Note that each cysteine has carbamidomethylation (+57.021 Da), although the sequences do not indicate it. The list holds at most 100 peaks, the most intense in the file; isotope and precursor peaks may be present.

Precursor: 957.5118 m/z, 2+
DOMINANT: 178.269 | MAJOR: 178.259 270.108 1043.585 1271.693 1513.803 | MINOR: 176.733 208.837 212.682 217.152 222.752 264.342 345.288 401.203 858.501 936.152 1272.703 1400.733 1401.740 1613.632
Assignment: EVATLLSPPLHTGHTGQR
Certainty: uncertain
Lower-ranked matches: none in contention
Observed mass: 1913.009 Da
Fragment ions: 401.203 -> b4, 1400.733 -> y13, 1401.740 -> y13 13C, 1513.803 -> y14

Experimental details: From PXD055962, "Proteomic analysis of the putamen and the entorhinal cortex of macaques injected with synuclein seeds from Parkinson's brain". Sample conditions: organism: Papio (baboon). Digestion of the proteins employed trypsin. Instrument: Orbitrap Fusion Lumos (fragmentation by HCD).